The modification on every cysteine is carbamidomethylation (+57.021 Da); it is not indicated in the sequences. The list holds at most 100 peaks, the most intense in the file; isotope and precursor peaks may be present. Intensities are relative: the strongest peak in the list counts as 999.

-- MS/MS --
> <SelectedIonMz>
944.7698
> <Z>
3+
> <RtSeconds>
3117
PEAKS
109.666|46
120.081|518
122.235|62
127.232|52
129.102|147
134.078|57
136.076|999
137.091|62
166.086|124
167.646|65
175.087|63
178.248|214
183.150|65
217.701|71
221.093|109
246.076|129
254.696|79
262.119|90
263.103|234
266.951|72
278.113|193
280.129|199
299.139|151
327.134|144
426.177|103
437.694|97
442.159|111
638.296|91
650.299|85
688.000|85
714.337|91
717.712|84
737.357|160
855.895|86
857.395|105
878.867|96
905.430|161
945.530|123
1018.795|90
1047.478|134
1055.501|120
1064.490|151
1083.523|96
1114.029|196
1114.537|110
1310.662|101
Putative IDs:
1. ADKDAHVW(kyn)GVNLDGNNVNFGVYYNF - 40%
2. something unlisted - 60%
Measured neutral mass: 2831.288 Da
Assignments: 136.076 imm. Y, 120.081 imm. F, 263.103 y2-NH3+, 280.129 y2+, 1114.029 b21++, 278.113 YN internal, 905.430 b17++, 737.357 b7+, 299.139 YY-CO internal, 1064.490 b20++, 327.134 YY internal, 166.086 y1+, 1114.537 b21++ isotope, 1083.523 b10+, 262.119 y2-H2O+, 855.895 b16++

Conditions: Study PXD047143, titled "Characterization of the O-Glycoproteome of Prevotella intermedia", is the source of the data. The sample under study is from Prevotella intermedia ATCC 25611 = DSM 20706. The protease used was trypsin. Acquisition was done on Orbitrap Fusion Lumos.